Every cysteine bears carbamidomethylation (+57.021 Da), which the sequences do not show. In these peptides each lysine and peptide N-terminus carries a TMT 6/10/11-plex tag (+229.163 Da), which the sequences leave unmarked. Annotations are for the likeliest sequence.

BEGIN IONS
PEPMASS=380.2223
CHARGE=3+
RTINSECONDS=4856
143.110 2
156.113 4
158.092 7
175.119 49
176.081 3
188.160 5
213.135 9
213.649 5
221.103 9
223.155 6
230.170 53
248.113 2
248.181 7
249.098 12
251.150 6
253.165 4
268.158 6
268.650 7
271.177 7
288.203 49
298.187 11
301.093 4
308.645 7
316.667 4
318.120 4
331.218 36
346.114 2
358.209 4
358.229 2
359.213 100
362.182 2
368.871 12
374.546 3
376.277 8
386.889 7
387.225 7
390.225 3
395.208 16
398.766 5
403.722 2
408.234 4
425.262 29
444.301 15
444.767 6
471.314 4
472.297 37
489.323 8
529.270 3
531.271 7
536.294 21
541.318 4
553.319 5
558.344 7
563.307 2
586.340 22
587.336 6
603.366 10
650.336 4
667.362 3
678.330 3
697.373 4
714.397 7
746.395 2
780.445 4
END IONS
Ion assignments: 158.09 y1-NH3+, 175.12 y1+, 213.14 y3++, 223.16 HL-CO internal, 230.17 tag ion, 251.15 HL internal, 268.65 y4-NH3++, 271.18 y2-NH3+, 288.20 y2+, 331.22 a1+, 359.21 b1+, 374.55 precursor-NH3+++, 408.23 y3-NH3+, 425.26 y3+, 444.30 a2+, 472.30 b2+, 536.29 y4-NH3+, 553.32 y4+, 558.34 a3+, 586.34 b3+, 650.34 y5-NH3+, 667.36 y5+, 697.37 b4-NH3+, 714.40 b4+, 780.45 y6+
Candidate sequences:
1. ELNQHLR | very high, 99%
PTMs: only the fixed ones; Theoretical neutral mass: 1137.6457 Da; Mass error: -0.6 ppm; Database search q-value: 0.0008; Order not fixed by the main ion series: none

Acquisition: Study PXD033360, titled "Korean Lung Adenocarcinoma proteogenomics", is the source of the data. The sample was obtained from Homo sapiens. Experimental condition: material: lung tissue; clinical group: never-smoker lung adenocarcinoma without EGFR or ALK alteration; extract: tryptic peptides, high-pH reversed-phase fraction, global proteome; fraction: 7. The peptides come from proteins digested with trypsin. Fragmentation by HCD; spectra measured on Q Exactive.